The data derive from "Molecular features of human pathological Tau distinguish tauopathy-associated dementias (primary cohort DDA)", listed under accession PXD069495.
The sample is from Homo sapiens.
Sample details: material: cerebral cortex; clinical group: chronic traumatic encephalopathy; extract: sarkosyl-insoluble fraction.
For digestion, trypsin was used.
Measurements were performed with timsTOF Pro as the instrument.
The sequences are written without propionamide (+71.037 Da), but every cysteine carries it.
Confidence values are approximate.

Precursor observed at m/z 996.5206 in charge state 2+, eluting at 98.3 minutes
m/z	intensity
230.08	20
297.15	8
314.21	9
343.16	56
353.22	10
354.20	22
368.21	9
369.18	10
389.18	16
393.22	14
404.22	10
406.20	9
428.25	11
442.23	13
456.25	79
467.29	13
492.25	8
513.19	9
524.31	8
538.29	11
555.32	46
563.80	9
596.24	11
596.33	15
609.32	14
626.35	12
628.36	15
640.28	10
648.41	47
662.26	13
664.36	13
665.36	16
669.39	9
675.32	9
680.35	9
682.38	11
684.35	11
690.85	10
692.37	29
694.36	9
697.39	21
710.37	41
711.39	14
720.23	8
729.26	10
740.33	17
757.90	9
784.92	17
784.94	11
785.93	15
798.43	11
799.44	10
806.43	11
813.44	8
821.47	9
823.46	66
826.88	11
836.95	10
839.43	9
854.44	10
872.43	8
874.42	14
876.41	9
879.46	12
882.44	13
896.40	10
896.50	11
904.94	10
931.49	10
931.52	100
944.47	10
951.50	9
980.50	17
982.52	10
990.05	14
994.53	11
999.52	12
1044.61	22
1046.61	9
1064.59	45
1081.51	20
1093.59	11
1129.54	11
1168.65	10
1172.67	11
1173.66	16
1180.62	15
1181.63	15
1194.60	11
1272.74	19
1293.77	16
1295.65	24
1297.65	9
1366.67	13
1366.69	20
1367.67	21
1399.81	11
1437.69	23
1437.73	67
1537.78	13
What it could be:
1. NDLLVAADSITNTMSSLVK 0.99
Calculated monoisotopic mass: 1991.0245 Da
Precursor mass error: +1.1 ppm
Explained intensity: 31%
Precursor neutral mass: 1991.027 Da
Residues whose order the peaks leave open: N1-D2, N12-T13, M14-K19
Peak annotations: 664.36 y6, 879.46 y8, 980.50 y9, 1093.59 y10, 1180.62 y11, 1295.65 y12, 1366.69 y13, 1437.73 y14, 230.08 b2, 343.16 b3, 456.25 b4, 555.32 b5, 626.35 b6, 697.39 b7, 675.32 y13-NH3++, 710.37 y14-H2O++, 538.29 b5-NH3, 609.32 b6-NH3, 680.35 b7-NH3, 994.53 b10-H2O, 428.25 a4, 669.39 a7